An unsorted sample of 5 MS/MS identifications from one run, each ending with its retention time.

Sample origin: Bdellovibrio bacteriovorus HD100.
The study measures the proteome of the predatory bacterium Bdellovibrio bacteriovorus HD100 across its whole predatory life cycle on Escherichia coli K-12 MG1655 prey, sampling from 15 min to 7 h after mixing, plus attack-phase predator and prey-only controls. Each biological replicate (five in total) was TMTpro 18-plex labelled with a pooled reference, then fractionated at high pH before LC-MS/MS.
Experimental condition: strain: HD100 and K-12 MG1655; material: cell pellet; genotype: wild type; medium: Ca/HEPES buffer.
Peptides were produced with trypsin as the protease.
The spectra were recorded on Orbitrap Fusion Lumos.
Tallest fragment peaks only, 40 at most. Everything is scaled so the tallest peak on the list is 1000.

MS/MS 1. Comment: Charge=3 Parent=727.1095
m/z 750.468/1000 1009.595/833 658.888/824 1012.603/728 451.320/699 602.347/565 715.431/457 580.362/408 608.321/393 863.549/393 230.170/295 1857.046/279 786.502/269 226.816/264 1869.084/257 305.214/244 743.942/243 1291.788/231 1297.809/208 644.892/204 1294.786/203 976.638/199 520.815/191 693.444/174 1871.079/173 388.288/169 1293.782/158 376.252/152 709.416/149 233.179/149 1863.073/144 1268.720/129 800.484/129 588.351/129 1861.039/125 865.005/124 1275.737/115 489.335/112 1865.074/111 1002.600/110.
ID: [TMTpro]-STDK[TMTpro]YLIGLEK[TMTpro] (0.99)
Peaks accounted for:
m/z 750.468/1000(y4) 1009.595/833(unknown) 658.888/824(b6(2+)) 1012.603/728(unknown) 451.320/699(y1) 602.347/565(b5(2+)) 715.431/457(b7(2+)) 580.362/408(y2) 608.321/393(b3) 863.549/393(y5) 230.170/295(unknown) 1857.046/279(unknown) 786.502/269(y8(2+)) 226.816/264(unknown) 1869.084/257(unknown) 305.214/244(whole tag) 743.942/243(b8(2+)) 1291.788/231(unknown) 1297.809/208(unknown) 644.892/204(unknown) 1294.786/203(unknown) 976.638/199(y6) 520.815/191(b4(2+)) 693.444/174(y3) 1871.079/173(unknown) 388.288/169(unknown) 1293.782/158(unknown) 376.252/152(unknown) 709.416/149(unknown) 233.179/149(unknown) 1863.073/144(unknown) 1268.720/129(unknown) 800.484/129(b9(2+)) 588.351/129(unknown) 1861.039/125(unknown) 865.005/124(b10(2+)) 1275.737/115(unknown) 489.335/112(unknown) 1865.074/111(unknown) 1002.600/110(unknown).
Eluted at 70.5 min

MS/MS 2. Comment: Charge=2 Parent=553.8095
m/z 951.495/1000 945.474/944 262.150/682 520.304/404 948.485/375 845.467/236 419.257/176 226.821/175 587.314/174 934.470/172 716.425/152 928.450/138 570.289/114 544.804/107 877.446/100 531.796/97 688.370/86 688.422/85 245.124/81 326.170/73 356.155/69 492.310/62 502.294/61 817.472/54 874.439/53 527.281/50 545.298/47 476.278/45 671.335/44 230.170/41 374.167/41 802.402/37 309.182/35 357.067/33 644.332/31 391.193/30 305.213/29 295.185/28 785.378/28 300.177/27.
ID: [TMTpro]-NTPVESR (0.95)
Peaks accounted for:
m/z 951.495/1000(unknown) 945.474/944(unknown) 262.150/682(y2) 520.304/404(b2) 948.485/375(unknown) 845.467/236(b5) 419.257/176(b1) 226.821/175(unknown) 587.314/174(y5) 934.470/172(unknown) 716.425/152(b4) 928.450/138(unknown) 570.289/114(y5-17) 544.804/107(p-18(2+)) 877.446/100(unknown) 531.796/97(unknown) 688.370/86(unknown) 688.422/85(unknown) 245.124/81(y2-17) 326.170/73(internal PVE) 356.155/69(unknown) 492.310/62(a2) 502.294/61(b2-18) 817.472/54(a5) 874.439/53(unknown) 527.281/50(unknown) 545.298/47(p-17(2+)) 476.278/45(unknown) 671.335/44(y6-17) 230.170/41(unknown) 374.167/41(y3-17) 802.402/37(unknown) 309.182/35(unknown) 357.067/33(unknown) 644.332/31(unknown) 391.193/30(y3) 305.213/29(whole tag) 295.185/28(unknown) 785.378/28(unknown) 300.177/27(unknown).
Eluted at 27.8 min

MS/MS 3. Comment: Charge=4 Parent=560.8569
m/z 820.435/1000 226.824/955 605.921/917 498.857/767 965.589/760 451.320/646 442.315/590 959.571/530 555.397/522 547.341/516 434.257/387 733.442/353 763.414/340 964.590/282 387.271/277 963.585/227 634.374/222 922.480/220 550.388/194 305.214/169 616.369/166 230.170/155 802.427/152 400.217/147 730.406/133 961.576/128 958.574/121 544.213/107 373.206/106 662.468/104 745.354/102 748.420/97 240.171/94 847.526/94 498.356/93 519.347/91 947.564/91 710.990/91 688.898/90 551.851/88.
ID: [TMTpro]-ELSEGPITLIK[TMTpro]K[TMTpro] (0.99)
Peaks accounted for:
m/z 820.435/1000(b5) 226.824/955(unknown) 605.921/917(y5(2+)) 498.857/767(y3(2+)) 965.589/760(unknown) 451.320/646(y1) 442.315/590(y2(2+)) 959.571/530(unknown) 555.397/522(y4(2+)) 547.341/516(b2) 434.257/387(b1) 733.442/353(unknown) 763.414/340(b4) 964.590/282(unknown) 387.271/277(unknown) 963.585/227(unknown) 634.374/222(b3) 922.480/220(unknown) 550.388/194(unknown) 305.214/169(whole tag) 616.369/166(unknown) 230.170/155(unknown) 802.427/152(b5-18) 400.217/147(unknown) 730.406/133(unknown) 961.576/128(unknown) 958.574/121(unknown) 544.213/107(unknown) 373.206/106(unknown) 662.468/104(y6(2+)) 745.354/102(unknown) 748.420/97(unknown) 240.171/94(unknown) 847.526/94(unknown) 498.356/93(unknown) 519.347/91(a2) 947.564/91(unknown) 710.990/91(y7(2+)) 688.898/90(unknown) 551.851/88(unknown).
Eluted at 77.0 min

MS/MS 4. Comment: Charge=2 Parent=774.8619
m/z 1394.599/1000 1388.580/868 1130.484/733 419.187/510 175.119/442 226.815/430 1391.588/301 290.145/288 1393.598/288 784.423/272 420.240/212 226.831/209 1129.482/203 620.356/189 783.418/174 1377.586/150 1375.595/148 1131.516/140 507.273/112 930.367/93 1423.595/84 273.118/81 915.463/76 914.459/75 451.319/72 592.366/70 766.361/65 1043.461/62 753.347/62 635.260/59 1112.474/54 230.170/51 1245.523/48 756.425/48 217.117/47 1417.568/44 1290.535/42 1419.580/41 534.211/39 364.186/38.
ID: [TMTpro]-DSLYMTDEDR (0.99)
Peaks accounted for:
m/z 1394.599/1000(unknown) 1388.580/868(unknown) 1130.484/733(unknown) 419.187/510(y3) 175.119/442(y1) 226.815/430(unknown) 1391.588/301(unknown) 290.145/288(y2) 1393.598/288(unknown) 784.423/272(unknown) 420.240/212(b1) 226.831/209(unknown) 1129.482/203(y9) 620.356/189(b3) 783.418/174(b4) 1377.586/150(unknown) 1375.595/148(unknown) 1131.516/140(unknown) 507.273/112(b2) 930.367/93(unknown) 1423.595/84(unknown) 273.118/81(y2-17) 915.463/76(b5 M+1) 914.459/75(b5) 451.319/72(unknown) 592.366/70(a3) 766.361/65(unknown) 1043.461/62(unknown) 753.347/62(unknown) 635.260/59(y5) 1112.474/54(unknown) 230.170/51(unknown) 1245.523/48(unknown) 756.425/48(unknown) 217.117/47(unknown) 1417.568/44(unknown) 1290.535/42(unknown) 1419.580/41(unknown) 534.211/39(y4) 364.186/38(internal SLY).
Eluted at 50.6 min

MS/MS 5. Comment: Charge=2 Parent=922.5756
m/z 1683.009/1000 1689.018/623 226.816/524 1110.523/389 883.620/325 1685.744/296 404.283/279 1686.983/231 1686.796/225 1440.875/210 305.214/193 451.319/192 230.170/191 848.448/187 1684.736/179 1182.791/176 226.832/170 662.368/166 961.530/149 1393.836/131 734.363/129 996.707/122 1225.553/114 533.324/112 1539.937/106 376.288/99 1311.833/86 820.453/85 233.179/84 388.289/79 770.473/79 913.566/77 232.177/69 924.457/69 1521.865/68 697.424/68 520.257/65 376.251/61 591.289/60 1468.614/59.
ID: [TMTpro]-VEEWIK[TMTpro]K[TMTpro] (0.99)
Peaks accounted for:
m/z 1683.009/1000(unknown) 1689.018/623(unknown) 226.816/524(unknown) 1110.523/389(unknown) 883.620/325(y2) 1685.744/296(unknown) 404.283/279(b1) 1686.983/231(unknown) 1686.796/225(unknown) 1440.875/210(y6) 305.214/193(whole tag) 451.319/192(y1) 230.170/191(unknown) 848.448/187(b4) 1684.736/179(unknown) 1182.791/176(y4) 226.832/170(unknown) 662.368/166(b3) 961.530/149(b5) 1393.836/131(b6) 734.363/129(unknown) 996.707/122(y3) 1225.553/114(unknown) 533.324/112(b2) 1539.937/106(unknown) 376.288/99(a1) 1311.833/86(y5) 820.453/85(a4) 233.179/84(unknown) 388.289/79(unknown) 770.473/79(unknown) 913.566/77(p-18(2+)) 232.177/69(unknown) 924.457/69(unknown) 1521.865/68(unknown) 697.424/68(b6(2+)) 520.257/65(unknown) 376.251/61(unknown) 591.289/60(unknown) 1468.614/59(unknown).
Eluted at 68.7 min